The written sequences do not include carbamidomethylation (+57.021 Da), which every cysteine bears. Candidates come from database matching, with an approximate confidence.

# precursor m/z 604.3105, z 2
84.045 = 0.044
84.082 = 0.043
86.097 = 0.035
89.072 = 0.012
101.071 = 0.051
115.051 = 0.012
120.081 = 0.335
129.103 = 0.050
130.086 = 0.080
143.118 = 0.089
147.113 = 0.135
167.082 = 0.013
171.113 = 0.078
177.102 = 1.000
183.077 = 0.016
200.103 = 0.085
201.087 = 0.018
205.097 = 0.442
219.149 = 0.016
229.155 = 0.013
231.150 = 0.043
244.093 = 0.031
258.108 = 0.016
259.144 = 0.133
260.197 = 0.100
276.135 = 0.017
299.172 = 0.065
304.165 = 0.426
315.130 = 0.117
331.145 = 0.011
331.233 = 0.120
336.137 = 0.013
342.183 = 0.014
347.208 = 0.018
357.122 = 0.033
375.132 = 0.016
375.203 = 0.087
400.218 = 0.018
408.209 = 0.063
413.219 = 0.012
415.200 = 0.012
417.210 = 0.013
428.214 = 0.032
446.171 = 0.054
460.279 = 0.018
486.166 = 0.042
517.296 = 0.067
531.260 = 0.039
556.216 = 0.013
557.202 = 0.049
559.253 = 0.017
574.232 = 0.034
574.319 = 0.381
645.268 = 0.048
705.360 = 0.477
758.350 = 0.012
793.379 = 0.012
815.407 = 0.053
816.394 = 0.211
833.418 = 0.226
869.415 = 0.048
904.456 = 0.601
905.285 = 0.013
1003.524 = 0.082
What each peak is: y(1) 147.113 | y(2) 260.197 | y(3) 331.233 | y(4) 460.279 | y(5) 517.296 | y(6) 574.319 | y(7) 705.360 | y(8) 833.418 | y(8)++ 417.210 | y(9) 904.456 | y(10) 1003.524 | b(2) 205.097 | b(3) 304.165 | b(4) 375.203 | y(1)-H2O 129.103 | y(1)-NH3 130.086 | y(8)-H2O 815.407 | y(8)-NH3 816.394 | y(8)-H2O++ 408.209 | a(2) 177.102 | a(4) 347.208 | internal GG 115.051 | internal VA-CO 143.118 | internal VA 171.113 | internal EA-H2O 183.077 | internal AQ 200.103 | internal EA 201.087 | internal GGE 244.093 | internal GEA 258.108 | internal VAQ 299.172 | internal GGEA 315.130 | internal AQM 331.145 | internal MGGE 375.132 | immonium E-H2O 84.045 | immonium K-NH3 84.082 | immonium L/I 86.097 | immonium Q 101.071 | immonium F 120.081
Putative peptide: GFVAQMGGEAIK
Reliability: almost certain, 99%
Not ruled out: none close
Calculated mass: 1206.6067 Da
Mass error: -0.2 ppm
Share of listed intensity explained: 88%
Protein match: Bifunctional DNA-directed RNA polymerase subunit beta-beta' (rpoBC, O25806)
Protein positions: 1564-1575
Measured neutral mass: 1206.606 Da

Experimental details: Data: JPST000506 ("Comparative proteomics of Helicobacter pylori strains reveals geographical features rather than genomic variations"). Recorded for this sample: organism: Helicobacter pylori. Enzyme: trypsin.